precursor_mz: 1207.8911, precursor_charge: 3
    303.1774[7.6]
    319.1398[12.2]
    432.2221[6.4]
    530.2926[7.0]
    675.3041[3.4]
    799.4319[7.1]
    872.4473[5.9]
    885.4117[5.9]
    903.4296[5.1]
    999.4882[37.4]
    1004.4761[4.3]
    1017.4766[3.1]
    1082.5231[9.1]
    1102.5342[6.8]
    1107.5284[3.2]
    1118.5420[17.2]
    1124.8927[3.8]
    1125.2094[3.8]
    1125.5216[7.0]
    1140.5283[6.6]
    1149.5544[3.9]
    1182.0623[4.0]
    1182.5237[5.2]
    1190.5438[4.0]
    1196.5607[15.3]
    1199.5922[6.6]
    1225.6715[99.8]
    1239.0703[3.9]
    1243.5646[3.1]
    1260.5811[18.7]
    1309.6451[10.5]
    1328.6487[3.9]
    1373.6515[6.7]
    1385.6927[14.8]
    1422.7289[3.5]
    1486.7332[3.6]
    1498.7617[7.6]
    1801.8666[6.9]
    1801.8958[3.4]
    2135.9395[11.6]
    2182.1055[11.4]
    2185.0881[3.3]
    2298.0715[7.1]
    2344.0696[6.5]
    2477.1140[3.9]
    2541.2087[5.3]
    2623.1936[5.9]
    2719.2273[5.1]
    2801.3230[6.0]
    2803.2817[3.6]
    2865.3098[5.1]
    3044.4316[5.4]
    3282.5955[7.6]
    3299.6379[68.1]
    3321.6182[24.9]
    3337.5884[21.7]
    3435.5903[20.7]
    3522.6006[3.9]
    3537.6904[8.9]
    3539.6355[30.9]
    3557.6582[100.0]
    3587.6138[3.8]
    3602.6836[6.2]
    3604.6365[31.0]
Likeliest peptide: ADAQQNKFNKDQQSAFYEILNM[Oxidation]PNLNEEQR with a sodium ion in place of a proton (+21.982 Da) (unlocalised), tentative, 40%
Precursor neutral mass: 3620.651 Da
Marked peaks:
    303.1774[7.6] [y2]
    319.1398[12.2] [?]
    432.2221[6.4] [y3]
    530.2926[7.0] [?]
    675.3041[3.4] [y5]
    799.4319[7.1] [?]
    872.4473[5.9] [?]
    885.4117[5.9] [b8-H2O]
    903.4296[5.1] [b8]
    999.4882[37.4] [y8]
    1004.4761[4.3] [?]
    1017.4766[3.1] [b9]
    1082.5231[9.1] [y9-CH4SO]
    1102.5342[6.8] [?]
    1107.5284[3.2] [?]
    1118.5420[17.2] [?]
    1124.8927[3.8] [?]
    1125.2094[3.8] [?]
    1125.5216[7.0] [?]
    1140.5283[6.6] [?]
    1149.5544[3.9] [?]
    1182.0623[4.0] [?]
    1182.5237[5.2] [?]
    1190.5438[4.0] [?]
    1196.5607[15.3] [y10-CH4SO]
    1199.5922[6.6] [?]
    1225.6715[99.8] [?]
    1239.0703[3.9] [y20 2+]
    1243.5646[3.1] [?]
    1260.5811[18.7] [y10]
    1309.6451[10.5] [y11-CH4SO]
    1328.6487[3.9] [?]
    1373.6515[6.7] [y11]
    1385.6927[14.8] [?]
    1422.7289[3.5] [y12-CH4SO]
    1486.7332[3.6] [y12]
    1498.7617[7.6] [?]
    1801.8666[6.9] [?]
    1801.8958[3.4] [?]
    2135.9395[11.6] [b18]
    2182.1055[11.4] [?]
    2185.0881[3.3] [?]
    2298.0715[7.1] [?]
    2344.0696[6.5] [b20-H2O]
    2477.1140[3.9] [y20]
    2541.2087[5.3] [y21-CH4SO]
    2623.1936[5.9] [b22]
    2719.2273[5.1] [y22]
    2801.3230[6.0] [?]
    2803.2817[3.6] [?]
    2865.3098[5.1] [?]
    3044.4316[5.4] [b26-NH3]
    3282.5955[7.6] [?]
    3299.6379[68.1] [?]
    3321.6182[24.9] [?]
    3337.5884[21.7] [?]
    3435.5903[20.7] [y28]
    3522.6006[3.9] [?]
    3537.6904[8.9] [?]
    3539.6355[30.9] [?]
    3557.6582[100.0] [?]
    3587.6138[3.8] [?]
    3602.6836[6.2] [?]
    3604.6365[31.0] [?]

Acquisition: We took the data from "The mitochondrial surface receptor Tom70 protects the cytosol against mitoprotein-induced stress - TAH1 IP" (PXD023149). The biological source of the sample is Saccharomyces cerevisiae. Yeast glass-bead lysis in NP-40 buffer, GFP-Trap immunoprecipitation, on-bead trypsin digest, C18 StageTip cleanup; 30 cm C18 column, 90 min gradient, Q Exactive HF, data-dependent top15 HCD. Sample conditions: material: cell lysate; extract: GFP-Trap immunoprecipitate. The peptides come from proteins digested with trypsin. Acquisition was done on Q Exactive HF. Fragment m/z values are singly charged equivalents where a charge could be assigned, and as recorded otherwise.